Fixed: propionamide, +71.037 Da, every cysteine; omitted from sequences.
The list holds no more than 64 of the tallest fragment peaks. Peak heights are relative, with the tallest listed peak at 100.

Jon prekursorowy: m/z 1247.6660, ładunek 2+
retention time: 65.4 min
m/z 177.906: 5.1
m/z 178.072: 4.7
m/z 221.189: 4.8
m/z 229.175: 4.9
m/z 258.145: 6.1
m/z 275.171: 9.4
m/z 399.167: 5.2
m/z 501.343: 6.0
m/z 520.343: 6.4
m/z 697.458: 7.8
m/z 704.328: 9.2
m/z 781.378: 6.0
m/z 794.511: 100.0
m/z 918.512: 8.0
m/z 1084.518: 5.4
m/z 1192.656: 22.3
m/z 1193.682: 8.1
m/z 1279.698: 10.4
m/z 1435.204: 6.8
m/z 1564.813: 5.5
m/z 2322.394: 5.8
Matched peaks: 258.145 -> y2-NH3+, 275.171 -> y2+, 399.167 -> int. PWD, 501.343 -> y4+, 697.458 -> y6+, 704.328 -> b6+, 794.511 -> y7+, 1084.518 -> b10-H2O+, 1192.656 -> y10+, 1279.698 -> y11+, 1564.813 -> y14+
Sequence: TTSEVWLIDGLSPWDPPVLIQK (prob. 0.90)
PTMs: none | Elemental formula: C117H180N26O34 | Monoisotopic mass: 2493.3155 Da | Mass error: +0.8 ppm | Intensity explained: 76% | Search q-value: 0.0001 | Species: Mus musculus

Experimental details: Species of origin: Mus musculus. Sample details: strain: NIH-3T3; material: fibroblast cells; treatment: retroviral transduction of ARHGAP36-LAP; time: 24 hours after transduction; medium: DMEM with 10% calf serum; extract: LAP tandem affinity purification (anti-GFP and S-protein beads), on-bead digest. Peptides were produced with trypsin as the protease.